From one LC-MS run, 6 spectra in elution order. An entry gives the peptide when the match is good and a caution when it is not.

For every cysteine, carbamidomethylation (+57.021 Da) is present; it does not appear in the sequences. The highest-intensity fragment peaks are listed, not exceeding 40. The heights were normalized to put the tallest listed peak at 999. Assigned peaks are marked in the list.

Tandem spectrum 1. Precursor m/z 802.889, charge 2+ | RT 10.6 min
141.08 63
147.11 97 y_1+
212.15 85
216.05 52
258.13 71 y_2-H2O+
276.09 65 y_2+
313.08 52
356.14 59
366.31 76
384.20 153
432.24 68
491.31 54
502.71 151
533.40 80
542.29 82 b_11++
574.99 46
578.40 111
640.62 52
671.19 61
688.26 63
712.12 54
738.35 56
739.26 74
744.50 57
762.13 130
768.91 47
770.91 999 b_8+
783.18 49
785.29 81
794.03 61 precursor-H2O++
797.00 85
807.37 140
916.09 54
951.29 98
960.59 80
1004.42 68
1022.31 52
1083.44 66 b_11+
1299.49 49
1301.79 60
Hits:
  GVNTGGREPNTM(+15.99)VEK, probability 90%

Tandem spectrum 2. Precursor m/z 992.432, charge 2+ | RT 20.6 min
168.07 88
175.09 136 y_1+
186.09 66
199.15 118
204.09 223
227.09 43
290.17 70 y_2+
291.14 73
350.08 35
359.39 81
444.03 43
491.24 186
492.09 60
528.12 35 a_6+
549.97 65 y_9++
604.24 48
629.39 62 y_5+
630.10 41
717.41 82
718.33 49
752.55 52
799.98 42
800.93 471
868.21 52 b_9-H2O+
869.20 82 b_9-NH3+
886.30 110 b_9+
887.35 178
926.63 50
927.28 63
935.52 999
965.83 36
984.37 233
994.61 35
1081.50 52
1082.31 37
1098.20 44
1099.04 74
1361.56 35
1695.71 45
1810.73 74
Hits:
  DGPDGNSNEPDTRPLEDR, probability 90%

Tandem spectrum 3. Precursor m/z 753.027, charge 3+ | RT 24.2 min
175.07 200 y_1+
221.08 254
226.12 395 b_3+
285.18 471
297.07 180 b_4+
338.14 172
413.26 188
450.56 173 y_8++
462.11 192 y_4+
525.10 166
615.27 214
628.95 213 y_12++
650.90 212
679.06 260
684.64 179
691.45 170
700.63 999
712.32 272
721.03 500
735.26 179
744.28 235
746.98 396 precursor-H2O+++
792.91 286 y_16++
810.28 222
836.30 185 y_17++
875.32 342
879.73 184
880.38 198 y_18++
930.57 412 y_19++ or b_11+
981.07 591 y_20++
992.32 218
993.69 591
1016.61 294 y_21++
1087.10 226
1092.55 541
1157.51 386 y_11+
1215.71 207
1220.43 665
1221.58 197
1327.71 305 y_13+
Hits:
  GPAATTSSTGVAVGAEHGEDSLSR, probability 90%

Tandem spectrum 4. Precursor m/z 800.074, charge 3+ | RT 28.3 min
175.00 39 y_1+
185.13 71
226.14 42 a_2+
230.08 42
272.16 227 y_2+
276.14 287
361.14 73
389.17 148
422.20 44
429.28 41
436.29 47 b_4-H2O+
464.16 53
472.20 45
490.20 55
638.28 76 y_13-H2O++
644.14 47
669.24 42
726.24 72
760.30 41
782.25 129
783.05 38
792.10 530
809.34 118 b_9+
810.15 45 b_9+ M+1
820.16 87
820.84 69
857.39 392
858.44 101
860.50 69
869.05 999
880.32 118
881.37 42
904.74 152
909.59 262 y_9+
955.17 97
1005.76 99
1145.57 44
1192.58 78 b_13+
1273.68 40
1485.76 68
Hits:
  RPEAGGGALPQASPTVPPPGSSDPR, probability 60%
  something else, probability 40%

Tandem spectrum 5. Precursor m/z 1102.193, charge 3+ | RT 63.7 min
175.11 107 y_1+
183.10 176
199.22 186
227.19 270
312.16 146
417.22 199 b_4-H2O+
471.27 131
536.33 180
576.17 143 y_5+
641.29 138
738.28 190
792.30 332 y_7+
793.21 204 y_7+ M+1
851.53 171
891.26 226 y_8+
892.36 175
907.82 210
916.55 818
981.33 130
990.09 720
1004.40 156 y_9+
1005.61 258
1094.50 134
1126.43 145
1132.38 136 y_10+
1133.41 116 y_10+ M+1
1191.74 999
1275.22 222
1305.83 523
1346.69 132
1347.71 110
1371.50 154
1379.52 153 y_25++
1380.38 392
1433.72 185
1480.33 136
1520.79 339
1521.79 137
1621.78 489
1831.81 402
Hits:
  FSISLPLPDHADISNCGNSFQLVSEGASWR, probability 90%

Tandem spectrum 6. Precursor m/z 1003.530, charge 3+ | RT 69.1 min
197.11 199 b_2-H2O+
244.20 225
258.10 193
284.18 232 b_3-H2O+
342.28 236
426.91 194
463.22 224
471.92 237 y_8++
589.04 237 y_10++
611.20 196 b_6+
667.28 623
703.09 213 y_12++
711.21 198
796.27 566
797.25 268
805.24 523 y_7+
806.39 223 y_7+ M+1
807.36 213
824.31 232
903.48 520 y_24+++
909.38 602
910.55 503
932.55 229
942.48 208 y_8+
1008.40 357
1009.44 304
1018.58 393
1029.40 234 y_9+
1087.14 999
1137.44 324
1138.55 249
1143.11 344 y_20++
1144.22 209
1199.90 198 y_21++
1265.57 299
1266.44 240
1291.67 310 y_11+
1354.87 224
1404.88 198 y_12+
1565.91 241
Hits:
  ITSPVLIIHGTEDEVIDFSHGLALFER, probability 90%

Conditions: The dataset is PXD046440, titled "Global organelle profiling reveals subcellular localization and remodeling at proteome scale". The study's record names Homo sapiens and Human coronavirus OC43. Sample details: strain: HEK293; material: cells. The peptides come from proteins digested with trypsin. MS instrument: Orbitrap Fusion Lumos | fragmentation: HCD. MS2 resolution: low (0.5 m/z tolerance).